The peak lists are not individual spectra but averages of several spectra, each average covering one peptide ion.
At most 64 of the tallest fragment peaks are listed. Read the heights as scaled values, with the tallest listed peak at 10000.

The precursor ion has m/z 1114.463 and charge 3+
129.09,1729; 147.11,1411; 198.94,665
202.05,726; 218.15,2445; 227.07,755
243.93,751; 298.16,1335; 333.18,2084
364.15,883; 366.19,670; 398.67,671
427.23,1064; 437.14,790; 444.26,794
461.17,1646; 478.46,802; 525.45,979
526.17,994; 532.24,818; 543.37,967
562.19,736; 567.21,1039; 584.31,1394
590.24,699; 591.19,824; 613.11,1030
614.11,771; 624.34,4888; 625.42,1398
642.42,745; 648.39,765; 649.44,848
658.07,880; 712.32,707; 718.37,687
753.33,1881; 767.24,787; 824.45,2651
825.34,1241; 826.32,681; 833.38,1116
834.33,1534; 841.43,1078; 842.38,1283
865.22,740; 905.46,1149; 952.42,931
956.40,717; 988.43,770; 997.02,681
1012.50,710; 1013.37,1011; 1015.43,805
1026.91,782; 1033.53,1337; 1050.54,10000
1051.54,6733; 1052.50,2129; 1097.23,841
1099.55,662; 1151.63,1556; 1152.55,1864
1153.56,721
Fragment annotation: 147.11 y1 | 218.15 y2 | 333.18 y3 | 461.17 y4 | 624.34 y5 | 753.33 y6 | 824.45 y7 | 1050.54 y9 | 1151.63 y10 | 437.14 b4 | 584.31 b5 | 712.32 b6 | 841.43 b7 | 478.46 b9^2 | 1012.50 b10 | 1099.55 b11 | 658.07 b14^2 | 129.09 y1-18 | 444.26 y4-17 | 1033.53 y9-17 | 625.42 y5 M+1 | 825.34 y7 M+1 | 1051.54 y9 M+1
Likeliest peptide: IGEHM(+15.99)QQ(+0.98)GGGSGSAGGSGSSSGGDQTPEAEYQDAK
Probability: 80%
Also possible: IGEHM(+15.99)Q(+0.98)QGGGSGSAGGSGSSSGGDQTPEAEYQDAK, probability 15%
Localization is not certain.

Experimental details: Derived from Zea mays. The method of fragmentation was HCD. Fragments were measured at unit resolution, so match them within 0.5 m/z.